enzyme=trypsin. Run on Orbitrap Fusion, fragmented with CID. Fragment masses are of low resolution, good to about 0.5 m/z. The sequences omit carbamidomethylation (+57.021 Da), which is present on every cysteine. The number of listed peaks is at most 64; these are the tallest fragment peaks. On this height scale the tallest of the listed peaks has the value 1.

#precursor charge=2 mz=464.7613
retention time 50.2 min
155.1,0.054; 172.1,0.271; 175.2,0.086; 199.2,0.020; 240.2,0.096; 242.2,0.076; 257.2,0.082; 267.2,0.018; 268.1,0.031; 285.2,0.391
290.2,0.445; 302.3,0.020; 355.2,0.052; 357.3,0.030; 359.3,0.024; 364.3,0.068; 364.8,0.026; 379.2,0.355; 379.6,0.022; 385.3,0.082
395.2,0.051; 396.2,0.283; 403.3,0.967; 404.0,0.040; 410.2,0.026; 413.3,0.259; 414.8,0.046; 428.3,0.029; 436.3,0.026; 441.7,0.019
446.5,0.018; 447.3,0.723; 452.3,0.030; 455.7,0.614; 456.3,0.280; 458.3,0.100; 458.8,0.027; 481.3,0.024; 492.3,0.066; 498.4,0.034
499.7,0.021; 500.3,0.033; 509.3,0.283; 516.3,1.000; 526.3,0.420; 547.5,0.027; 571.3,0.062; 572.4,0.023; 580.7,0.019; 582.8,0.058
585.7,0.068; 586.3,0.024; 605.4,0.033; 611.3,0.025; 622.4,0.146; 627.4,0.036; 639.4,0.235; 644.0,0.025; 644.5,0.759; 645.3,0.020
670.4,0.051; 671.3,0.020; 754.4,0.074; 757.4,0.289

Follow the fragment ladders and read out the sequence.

For precursor m/z 464.7613 and charge 2+: neutral mass 927.508 Da.

For the y series, read from the C-terminus and start from water plus a proton (19.018):
y1 175.2: +156.2 = R
y2 290.2: +115.0 = D
y3 403.3: +113.1 = L/I
y4 516.3: +113.0 = L/I
y5 644.5: +128.2 = K/Q
y6 757.4: +112.9 = L/I
Step from the final y ion to the whole peptide (MH+): 171.1 = a gap that may be G + N (this step gives no order)

Series: b; read from: N-terminus; start: a proton (1.007):
b2 172.1: +171.1 = a gap that may be G + N (this step gives no order)
b3 285.2: +113.1 = L/I
b4 413.3: +128.1 = K/Q
b5 526.3: +113.0 = L/I
b6 639.4: +113.1 = L/I
b7 754.4: +115.0 = D
The last b ion falls 156.1 short of MH+ minus water, which corresponds to R

Combined: <gap 171.1>L(K/Q)LLDR. These steps give only the mass of each gap. L is written for L/I.

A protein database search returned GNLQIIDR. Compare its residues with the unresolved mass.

GN weighs 171.064, for the gap of 171.1.
The whole peptide comes to 927.514 Da, against 927.508 measured.

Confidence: firm
Marked peaks: 155.1 [b2-NH3], 172.1 [b2], 175.2 [y1], 257.2 [a3], 267.2 [b3-H2O], 268.1 [b3-NH3], 285.2 [b3], 290.2 [y2], 379.2 [y6 2+], 385.3 [y3-H2O or a4], 395.2 [b4-H2O], 396.2 [b4-NH3], 403.3 [y3], 413.3 [b4], 436.3 [y7 2+], 455.7 [p-H2O 2+], 509.3 [b5-NH3], 516.3 [y4], 526.3 [b5], 622.4 [b6-NH3], 627.4 [y5-NH3], 639.4 [b6], 644.5 [y5], 645.3 [y5 iso1], 754.4 [b7], 757.4 [y6]